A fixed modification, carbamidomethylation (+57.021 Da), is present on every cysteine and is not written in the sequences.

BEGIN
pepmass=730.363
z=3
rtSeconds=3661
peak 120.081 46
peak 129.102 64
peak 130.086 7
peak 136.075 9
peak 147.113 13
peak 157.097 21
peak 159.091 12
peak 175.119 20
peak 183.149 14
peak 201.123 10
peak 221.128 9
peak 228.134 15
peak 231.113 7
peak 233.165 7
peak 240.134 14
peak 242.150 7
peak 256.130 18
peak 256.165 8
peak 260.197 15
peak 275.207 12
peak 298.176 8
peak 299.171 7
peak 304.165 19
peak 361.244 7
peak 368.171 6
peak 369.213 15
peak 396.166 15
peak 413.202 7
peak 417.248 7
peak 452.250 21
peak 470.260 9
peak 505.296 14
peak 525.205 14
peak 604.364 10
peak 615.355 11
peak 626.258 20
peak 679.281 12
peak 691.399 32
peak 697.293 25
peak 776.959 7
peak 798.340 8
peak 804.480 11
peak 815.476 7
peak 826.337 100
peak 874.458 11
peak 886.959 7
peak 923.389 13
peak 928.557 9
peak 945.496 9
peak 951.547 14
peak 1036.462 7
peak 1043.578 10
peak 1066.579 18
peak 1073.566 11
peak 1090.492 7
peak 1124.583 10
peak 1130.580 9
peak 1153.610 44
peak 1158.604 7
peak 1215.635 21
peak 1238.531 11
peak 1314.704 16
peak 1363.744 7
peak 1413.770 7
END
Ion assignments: 147.113 y1 +K; 275.207 y2 +K; 505.296 y4 +TE; 604.364 y5 +V; 691.399 y6 +S; 804.480 y7 +L; 951.547 y8 +F; 1066.579 y9 +D; 1153.610 y10 +S; 1363.744 y12 +PI; 396.166 b3 +[Gln->pyro-Glu]-QFH; 525.205 b4 +E; 626.258 b5 +T; 697.293 b6 +A; 826.337 b7 +E; 923.389 b8 +P; 1036.462 b9 +I; 1238.531 b11 +SD; 129.102 y1-H2O; 130.086 y1-NH3; 679.281 b6-H2O; 231.113 a2; 368.171 a3; 798.340 a7; 201.123 int(IS); 298.176 int(PIS); 413.202 int(PISD); 120.081 Imm-F
Match: [Gln->pyro-Glu]-QFHETAEPISDFLSVTEKK
Probability correct: 99%
Theoretical neutral mass: 2188.0688 Da
Order not shown by the fragments: Q1-H3, T16-E17

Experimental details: Organism of origin: Homo sapiens. Conditions of this sample: clinical group: histologically normal; time: adult; material: natural killer cells; extract: basic reversed-phase peptide fractionation; method: basic reversed-phase fractionation, LTQ Orbitrap Elite; fraction: 02. The protease used was trypsin. Fragmentation method: HCD.